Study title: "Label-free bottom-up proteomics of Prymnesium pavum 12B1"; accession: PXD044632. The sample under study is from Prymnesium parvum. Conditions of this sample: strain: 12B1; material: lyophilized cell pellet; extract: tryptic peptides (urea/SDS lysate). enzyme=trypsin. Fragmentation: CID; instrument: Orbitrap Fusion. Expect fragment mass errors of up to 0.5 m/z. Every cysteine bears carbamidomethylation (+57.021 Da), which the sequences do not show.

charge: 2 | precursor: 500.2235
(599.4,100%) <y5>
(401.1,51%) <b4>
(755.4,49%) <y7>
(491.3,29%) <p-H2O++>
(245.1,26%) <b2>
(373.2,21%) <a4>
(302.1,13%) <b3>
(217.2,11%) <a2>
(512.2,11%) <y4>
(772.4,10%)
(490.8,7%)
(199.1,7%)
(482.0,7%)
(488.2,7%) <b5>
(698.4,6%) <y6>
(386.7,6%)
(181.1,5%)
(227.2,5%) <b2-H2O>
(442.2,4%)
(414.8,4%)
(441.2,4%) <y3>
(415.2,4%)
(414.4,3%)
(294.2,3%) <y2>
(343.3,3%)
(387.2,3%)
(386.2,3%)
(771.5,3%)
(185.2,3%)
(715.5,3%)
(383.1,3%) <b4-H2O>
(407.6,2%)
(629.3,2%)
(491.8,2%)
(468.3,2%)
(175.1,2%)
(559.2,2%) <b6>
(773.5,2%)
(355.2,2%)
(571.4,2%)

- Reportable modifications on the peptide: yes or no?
  Yes, oxidation on M7.

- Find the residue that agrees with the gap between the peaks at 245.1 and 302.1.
  Subtraction gives 57.0, which matches the residue mass of glycine (G) (57.0).

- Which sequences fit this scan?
  #1 DEGVSAM[Oxidation]FK (99%)

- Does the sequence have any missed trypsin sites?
  Missed sites: 0.

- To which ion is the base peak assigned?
  The ion observed at m/z 599.4 is y5. It represents the last 5 residues (SAMFK), charge 1+.